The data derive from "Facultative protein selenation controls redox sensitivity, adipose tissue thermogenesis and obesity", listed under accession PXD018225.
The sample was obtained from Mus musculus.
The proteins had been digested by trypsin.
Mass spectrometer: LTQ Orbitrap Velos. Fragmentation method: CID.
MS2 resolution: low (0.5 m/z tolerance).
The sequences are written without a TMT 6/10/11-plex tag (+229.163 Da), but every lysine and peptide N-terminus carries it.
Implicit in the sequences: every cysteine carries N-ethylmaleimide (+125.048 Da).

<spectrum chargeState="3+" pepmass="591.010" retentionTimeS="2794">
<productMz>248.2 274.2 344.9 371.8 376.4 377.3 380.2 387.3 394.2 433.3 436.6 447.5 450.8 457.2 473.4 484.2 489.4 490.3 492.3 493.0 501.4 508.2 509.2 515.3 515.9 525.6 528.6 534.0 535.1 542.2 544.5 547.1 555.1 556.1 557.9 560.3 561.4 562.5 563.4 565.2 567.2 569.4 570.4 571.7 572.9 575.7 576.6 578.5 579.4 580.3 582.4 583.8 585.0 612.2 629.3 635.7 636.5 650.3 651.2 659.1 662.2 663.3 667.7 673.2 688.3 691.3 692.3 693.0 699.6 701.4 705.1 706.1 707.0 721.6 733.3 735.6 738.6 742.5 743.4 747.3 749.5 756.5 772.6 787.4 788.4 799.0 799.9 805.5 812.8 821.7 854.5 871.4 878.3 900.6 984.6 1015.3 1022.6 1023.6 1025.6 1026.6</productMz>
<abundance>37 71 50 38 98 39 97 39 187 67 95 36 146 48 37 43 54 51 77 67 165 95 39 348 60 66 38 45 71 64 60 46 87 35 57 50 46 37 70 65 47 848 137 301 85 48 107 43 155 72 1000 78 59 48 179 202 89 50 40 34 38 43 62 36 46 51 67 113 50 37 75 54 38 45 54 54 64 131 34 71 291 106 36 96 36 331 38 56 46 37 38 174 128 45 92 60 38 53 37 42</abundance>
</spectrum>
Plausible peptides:
* HTGYVIELQNIVR, confident
Modified residues: only the fixed ones | Calculated mass: 1769.9991 Da | Explained intensity: 33% | Bonds covered: 9 of 12 | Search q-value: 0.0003 | Neutral mass: 1770.008 Da
Explained peaks: 515.3 (b7²⁺), 799.0 (b12²⁺), 571.7 (b8²⁺), 749.5 (b11²⁺), 635.7 (b9²⁺), 394.2 (b5²⁺), 629.3 (y5), 871.4 (y7), 501.4 (y4), 450.8 (b6²⁺), 742.5 (y6), 693.0 (b10²⁺), 787.4 (b5), 436.6 (y7²⁺), 984.6 (y8), 274.2 (y2), 688.3 (b4), 900.6 (b6), 387.3 (y3), 788.4 (b5 13C), 743.4 (y6 13C)